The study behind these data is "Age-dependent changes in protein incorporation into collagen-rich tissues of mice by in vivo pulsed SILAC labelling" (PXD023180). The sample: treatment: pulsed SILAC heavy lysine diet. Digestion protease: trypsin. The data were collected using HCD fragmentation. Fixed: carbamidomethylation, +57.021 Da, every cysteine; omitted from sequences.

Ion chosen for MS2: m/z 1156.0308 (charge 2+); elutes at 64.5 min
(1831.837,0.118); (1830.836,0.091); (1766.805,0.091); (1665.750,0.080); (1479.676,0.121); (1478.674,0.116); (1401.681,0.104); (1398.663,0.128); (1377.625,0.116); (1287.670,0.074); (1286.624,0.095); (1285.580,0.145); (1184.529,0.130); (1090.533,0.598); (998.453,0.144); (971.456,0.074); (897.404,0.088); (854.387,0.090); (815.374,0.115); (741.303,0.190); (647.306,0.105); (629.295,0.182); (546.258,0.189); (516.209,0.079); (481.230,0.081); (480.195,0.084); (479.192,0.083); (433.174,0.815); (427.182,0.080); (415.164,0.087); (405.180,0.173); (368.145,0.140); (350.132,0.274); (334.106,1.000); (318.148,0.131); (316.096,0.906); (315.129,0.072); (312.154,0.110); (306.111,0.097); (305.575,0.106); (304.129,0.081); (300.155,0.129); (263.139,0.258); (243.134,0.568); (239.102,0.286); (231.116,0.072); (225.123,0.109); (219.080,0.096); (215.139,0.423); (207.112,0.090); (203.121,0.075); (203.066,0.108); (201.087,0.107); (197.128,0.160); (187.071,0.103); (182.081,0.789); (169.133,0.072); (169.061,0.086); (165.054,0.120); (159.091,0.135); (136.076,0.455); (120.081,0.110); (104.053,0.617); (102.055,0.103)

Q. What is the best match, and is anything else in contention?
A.
1) DSMVLTWTRPVDDGGAEIEGY	99%

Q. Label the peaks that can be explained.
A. 182.081 is y1 +Y | 239.102 is y2 +G | 368.145 is y3 +E | 481.230 is y4 +I | 1377.625 is y13 | 1478.674 is y14 +T | 203.066 is b2 +DS | 334.106 is b3 +M | 433.174 is b4 +V | 546.258 is b5 +L | 647.306 is b6 +T | 1090.533 is b9 +WTR | 1401.681 is b12 +PVD | 1830.836 is b17 | 350.132 is y3-H2O | 316.096 is b3-H2O | 415.164 is b4-H2O | 629.295 is b6-H2O | 815.374 is b7-H2O | 306.111 is a3 | 405.180 is a4 | 169.061 is int. EG-H2O | 169.133 is int. PV-CO | 187.071 is int. EG | 197.128 is int. PV | 201.087 is int. AE | 203.121 is int. MV-CO | 215.139 is int. LT | 219.080 is int. SM | 225.123 is int. EI-H2O | 231.116 is int. MV | 243.134 is int. EI | 300.155 is int. IEG | 312.154 is int. PVD | 315.129 is int. GGAE | 318.148 is int. SMV | 427.182 is int. PVDD | 102.055 is Imm-E | 104.053 is Imm-M | 136.076 is Imm-Y | 159.091 is Imm-W | 1479.676 is y14 iso1 | 1831.837 is b17 iso1